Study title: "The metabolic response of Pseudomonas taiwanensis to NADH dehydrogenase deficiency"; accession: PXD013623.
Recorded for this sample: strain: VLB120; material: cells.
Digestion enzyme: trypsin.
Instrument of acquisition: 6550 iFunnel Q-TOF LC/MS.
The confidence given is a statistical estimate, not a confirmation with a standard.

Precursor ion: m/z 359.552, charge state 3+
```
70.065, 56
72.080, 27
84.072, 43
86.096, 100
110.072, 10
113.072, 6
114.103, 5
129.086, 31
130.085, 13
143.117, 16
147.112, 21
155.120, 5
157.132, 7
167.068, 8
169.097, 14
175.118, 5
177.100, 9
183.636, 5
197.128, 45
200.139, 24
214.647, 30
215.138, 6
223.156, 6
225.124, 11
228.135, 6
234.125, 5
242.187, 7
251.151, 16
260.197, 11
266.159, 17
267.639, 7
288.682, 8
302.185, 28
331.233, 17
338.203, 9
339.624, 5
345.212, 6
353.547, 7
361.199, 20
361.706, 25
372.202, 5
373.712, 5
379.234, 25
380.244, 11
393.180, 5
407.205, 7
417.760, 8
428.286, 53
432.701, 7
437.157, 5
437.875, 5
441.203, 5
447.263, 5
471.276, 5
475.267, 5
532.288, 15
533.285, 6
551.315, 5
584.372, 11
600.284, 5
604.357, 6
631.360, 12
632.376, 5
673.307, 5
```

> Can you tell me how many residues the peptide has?
A total of 10 residues.

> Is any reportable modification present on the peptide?
No, none.

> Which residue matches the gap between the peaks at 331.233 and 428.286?
The step is 97.053; proline (P) has residue mass 97.053 and matches it.

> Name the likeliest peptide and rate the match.
EILHGVPAIK (prob. 99%)

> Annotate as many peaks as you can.
147.112 is y1, 260.197 is y2, 331.233 is y3, 428.286 is y4, 214.647 is y4^2+, 584.372 is y6, 417.760 is y8^2+, 373.712 is b7^2+, 130.085 is y1-NH3, 242.187 is y2-H2O, 225.124 is b2-H2O, 338.203 is b3-H2O, 475.267 is b4-H2O, 532.288 is b5-H2O, 631.360 is b6-H2O, 215.138 is a2, 353.547 is p-H2O^3+, 169.097 is internal PA, 197.128 is internal VP, 223.156 is internal LH-CO, 251.151 is internal LH, 70.065 is immonium P, 72.080 is immonium V, 86.096 is immonium L/I, 110.072 is immonium H

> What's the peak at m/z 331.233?
At m/z 331.233 the ion is y3, which denotes the last 3 residues (AIK), charge 1+.

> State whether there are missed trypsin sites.
Missed sites: 0.

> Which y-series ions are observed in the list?
y1, y2, y3, y4, y6 and y8.